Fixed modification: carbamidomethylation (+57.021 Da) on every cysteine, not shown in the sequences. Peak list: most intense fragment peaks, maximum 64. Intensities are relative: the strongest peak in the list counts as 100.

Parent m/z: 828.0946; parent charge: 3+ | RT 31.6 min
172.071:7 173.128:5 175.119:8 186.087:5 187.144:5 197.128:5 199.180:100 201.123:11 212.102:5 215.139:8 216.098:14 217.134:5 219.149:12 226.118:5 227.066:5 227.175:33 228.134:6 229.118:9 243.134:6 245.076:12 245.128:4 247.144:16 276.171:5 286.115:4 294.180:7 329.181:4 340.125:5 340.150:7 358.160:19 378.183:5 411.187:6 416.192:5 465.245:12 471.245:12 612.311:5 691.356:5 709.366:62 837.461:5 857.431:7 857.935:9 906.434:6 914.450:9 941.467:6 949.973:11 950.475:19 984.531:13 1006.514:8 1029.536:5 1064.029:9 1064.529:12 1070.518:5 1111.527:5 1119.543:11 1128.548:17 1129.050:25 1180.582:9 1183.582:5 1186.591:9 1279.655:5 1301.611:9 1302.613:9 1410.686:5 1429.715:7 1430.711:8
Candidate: LIEDLANGNIKDSDFKPFGNFK
Est. probability: 99%
Molecular formula: C113H172N28O35
Calculated mass: 2481.2540 Da
Mass error: +3.2 ppm
Neutral mass: 2481.262 Da
Stretches of unproven order: G8-I10, S13-D14, G19-N20, F21-K22
Peaks accounted for:
| m/z | ion |
|---|---|
| 172.071 | internal NG |
| 186.087 | internal AN |
| 199.180 | a2 |
| 201.123 | internal DL-CO |
| 215.139 | internal IE-CO |
| 217.134 | internal PF-CO |
| 227.066 | internal ED-H2O |
| 227.175 | b2 |
| 228.134 | internal NI |
| 229.118 | internal DL |
| 243.134 | internal IE |
| 245.076 | internal ED |
| 245.128 | internal PF |
| 276.171 | y2-H2O |
| 286.115 | internal NGN |
| 294.180 | y2 |
| 340.150 | internal IED-H2O |
| 358.160 | internal IED |
| 416.192 | internal PFGN |
| 465.245 | y4 |
| 471.245 | b4 |
| 612.311 | y5 |
| 709.366 | y6 |
| 837.461 | y7 |
| 857.431 | y15²⁺ |
| 857.935 | y15²⁺ isotope |
| 914.450 | y16²⁺ |
| 941.467 | y17-NH3²⁺ |
| 949.973 | y17²⁺ |
| 950.475 | y17²⁺ isotope |
| 984.531 | y8 |
| 1006.514 | y18²⁺ |
| 1064.029 | y19²⁺ |
| 1064.529 | y19²⁺ isotope |
| 1119.543 | y20-H2O²⁺ |
| 1128.548 | y20²⁺ |
| 1129.050 | y20²⁺ isotope |
| 1186.591 | y10 |
| 1279.655 | b12-NH3 |
| 1301.611 | y11 |
| 1302.613 | y11 isotope |
| 1429.715 | y12 |
| 1430.711 | y12 isotope |

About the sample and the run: Proteins were proteolysed with trypsin. MS2 spectra: HCD, acquired on Q Exactive.